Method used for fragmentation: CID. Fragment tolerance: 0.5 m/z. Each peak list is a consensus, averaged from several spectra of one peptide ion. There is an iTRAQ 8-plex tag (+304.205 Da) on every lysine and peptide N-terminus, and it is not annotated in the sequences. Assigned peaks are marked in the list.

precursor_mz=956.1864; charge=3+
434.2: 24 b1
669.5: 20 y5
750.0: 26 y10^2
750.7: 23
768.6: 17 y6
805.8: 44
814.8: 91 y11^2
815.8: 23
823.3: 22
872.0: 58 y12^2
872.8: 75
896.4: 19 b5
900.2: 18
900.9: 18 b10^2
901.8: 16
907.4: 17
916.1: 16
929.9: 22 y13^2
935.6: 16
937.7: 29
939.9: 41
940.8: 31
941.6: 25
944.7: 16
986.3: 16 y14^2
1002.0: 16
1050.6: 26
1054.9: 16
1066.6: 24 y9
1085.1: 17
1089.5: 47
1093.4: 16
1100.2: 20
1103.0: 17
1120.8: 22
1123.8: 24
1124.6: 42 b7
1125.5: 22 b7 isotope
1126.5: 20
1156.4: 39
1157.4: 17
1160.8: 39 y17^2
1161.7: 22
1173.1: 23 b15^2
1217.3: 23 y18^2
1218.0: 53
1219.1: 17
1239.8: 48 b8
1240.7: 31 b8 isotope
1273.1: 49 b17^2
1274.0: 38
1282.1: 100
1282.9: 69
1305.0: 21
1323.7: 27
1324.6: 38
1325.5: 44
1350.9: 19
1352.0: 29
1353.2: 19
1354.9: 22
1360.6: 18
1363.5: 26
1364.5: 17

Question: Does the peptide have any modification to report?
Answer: No modifications to list.

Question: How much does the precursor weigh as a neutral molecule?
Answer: 2865.537 Da, the result of (m/z minus 1.00728) times 3.

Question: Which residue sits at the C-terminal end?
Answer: Arginine [R].

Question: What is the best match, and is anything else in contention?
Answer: {"ELGYELDDEKLNAVFSLFR": "99%"}

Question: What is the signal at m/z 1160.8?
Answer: mz=1160.8; ion=y17^2; description=the last 17 residues (GYELDDEKLNAVFSLFR), charge 2+